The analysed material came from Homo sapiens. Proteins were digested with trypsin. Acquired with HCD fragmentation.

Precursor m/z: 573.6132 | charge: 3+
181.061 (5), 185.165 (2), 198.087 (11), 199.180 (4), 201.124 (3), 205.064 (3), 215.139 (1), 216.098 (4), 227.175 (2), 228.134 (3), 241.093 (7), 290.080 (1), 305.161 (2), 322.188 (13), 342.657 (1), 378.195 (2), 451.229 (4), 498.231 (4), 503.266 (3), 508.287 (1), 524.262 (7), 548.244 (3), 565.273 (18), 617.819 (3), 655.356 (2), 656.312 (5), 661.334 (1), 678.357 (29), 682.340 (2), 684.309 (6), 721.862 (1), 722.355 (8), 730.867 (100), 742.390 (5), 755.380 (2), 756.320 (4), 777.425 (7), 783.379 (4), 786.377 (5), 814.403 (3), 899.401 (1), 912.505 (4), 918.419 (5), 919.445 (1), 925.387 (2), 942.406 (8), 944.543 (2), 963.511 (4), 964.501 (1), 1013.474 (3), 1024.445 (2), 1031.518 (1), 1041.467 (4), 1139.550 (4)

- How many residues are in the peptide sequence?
  A total of 13 residues.

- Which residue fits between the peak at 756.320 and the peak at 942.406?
  The match is tryptophan (W): gap 186.086, residue mass 186.079.

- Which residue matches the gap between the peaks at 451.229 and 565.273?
  With a residue mass of 114.043, asparagine (N) matches the gap of 114.044.

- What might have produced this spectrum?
  [Carbamyl]-SQPERDWVLNEFR (99%)

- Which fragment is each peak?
  y2+ = 322.188 | y3+ = 451.229 | y4+ = 565.273 | y5+ = 678.357 | y6+ = 777.425 | y7+ = 963.511 | y9++ = 617.819 | y10++ = 682.340 | y11++ = 730.867 | b6+ = 756.320 | b7+ = 942.406 | b8+ = 1041.467 | y2-NH3+ = 305.161 | y4-NH3+ = 548.244 | y5-NH3+ = 661.334 | y11-H2O++ = 721.862 | y11-NH3++ = 722.355 | y12-NH3++ = 786.377 | b2-H2O+ = 241.093 | b7-NH3+ = 925.387 | b8-NH3+ = 1024.445 | a8+ = 1013.474 | LN internal = 228.134 | PERD internal = 498.231 | PERDW internal = 684.309 | PERDWV internal = 783.379